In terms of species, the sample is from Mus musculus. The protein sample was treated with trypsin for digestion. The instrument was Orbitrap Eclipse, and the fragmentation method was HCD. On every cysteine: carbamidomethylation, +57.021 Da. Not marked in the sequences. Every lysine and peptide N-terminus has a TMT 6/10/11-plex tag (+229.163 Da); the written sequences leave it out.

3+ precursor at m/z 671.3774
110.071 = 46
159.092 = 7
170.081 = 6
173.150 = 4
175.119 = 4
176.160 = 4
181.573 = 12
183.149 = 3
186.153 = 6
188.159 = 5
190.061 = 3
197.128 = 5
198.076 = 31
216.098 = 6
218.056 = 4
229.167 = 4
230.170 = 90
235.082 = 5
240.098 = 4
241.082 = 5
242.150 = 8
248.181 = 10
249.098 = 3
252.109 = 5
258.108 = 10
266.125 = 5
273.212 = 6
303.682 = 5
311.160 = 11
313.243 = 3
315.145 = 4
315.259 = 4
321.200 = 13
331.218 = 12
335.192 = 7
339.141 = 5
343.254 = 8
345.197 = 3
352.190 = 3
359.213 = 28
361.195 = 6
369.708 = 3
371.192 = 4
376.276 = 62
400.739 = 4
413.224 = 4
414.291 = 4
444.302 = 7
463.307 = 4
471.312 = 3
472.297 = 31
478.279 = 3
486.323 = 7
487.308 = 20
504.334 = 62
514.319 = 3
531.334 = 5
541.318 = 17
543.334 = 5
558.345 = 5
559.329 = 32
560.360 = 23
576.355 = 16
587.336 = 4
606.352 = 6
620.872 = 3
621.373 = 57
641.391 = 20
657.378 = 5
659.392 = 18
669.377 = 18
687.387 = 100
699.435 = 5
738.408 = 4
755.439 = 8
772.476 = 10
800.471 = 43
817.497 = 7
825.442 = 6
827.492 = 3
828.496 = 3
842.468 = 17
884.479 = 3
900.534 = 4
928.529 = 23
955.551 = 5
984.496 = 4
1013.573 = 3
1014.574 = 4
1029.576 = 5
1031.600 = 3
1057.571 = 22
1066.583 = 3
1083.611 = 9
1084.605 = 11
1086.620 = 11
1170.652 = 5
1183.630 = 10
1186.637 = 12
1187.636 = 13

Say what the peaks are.
Imm-H: 110.071
int SQ: 216.098
intact tag: 230.170
int QE-H2O: 240.098
int QL: 242.150
int NH: 252.109
int QE: 258.108
int HQ: 266.125
y3 2+: 321.200
a1: 331.218
int SNH: 339.141
b1: 359.213
y4-NH3 2+: 369.708
int LQE: 371.192
y1: 376.276
y5-NH3 2+: 413.224
a2: 444.302
b2: 472.297
y6 2+: 478.279
y2-H2O: 486.323
y2-NH3: 487.308
y2: 504.334
a3: 531.334
b3-H2O: 541.318
b3: 559.329
y3: 641.391
a4: 659.392
b4-H2O: 669.377
b4: 687.387
y4-NH3: 738.408
y4: 755.439
a5: 772.476
b5: 800.471
y5-NH3: 825.442
y5: 842.468
a6: 900.534
b6: 928.529
y6: 955.551
a7: 1029.576
b7: 1057.571
y7-H2O: 1066.583
b8: 1170.652

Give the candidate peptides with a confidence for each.
ELSQLQELSNHQK
Estimated confidence: firm

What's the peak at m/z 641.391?
At m/z 641.391: y3, corresponding to the last 3 residues (HQK), charge 1+.